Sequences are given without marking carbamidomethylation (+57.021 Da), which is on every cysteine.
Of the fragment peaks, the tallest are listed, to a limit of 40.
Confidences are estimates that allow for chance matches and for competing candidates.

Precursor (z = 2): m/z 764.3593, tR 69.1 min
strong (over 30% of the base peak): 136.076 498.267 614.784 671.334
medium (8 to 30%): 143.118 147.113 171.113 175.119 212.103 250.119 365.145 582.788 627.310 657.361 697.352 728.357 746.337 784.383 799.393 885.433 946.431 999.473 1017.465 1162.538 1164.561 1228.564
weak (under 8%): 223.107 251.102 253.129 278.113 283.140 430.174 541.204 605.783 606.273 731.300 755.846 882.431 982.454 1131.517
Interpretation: VAEPNAM[Oxidation]ATEPPER, 99%
Molecular formula: C63H102N18O24S
Calculated monoisotopic mass: 1526.7035 Da
Backbone bonds with an ion: 10 of 13
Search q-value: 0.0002
Precursor neutral mass: 1526.704 Da
Order not fixed by the main ion series: V1-A2, P11-E13
Annotated peaks:
143.118,a2
171.113,b2
175.119,y1
212.103,internal PN
283.140,internal PNA
430.174,internal PNAM[Oxidation]
498.267,y4
582.788,y11-CH4SO^2
605.783,y11-H2O^2
606.273,y11-NH3^2
614.784,y11^2
627.310,y5
728.357,y6
755.846,precursor-NH3^2
799.393,y7
882.431,y8-CH4SO
946.431,y8
1017.465,y9
1131.517,y10
1164.561,y11-CH4SO
1228.564,y11

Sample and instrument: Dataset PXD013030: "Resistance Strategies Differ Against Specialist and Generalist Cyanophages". Sample details: organism: Synechococcus; treatment: cyanophage infection. Protease: trypsin. The peptide ions were fragmented by HCD; the mass spectrometer was Q Exactive.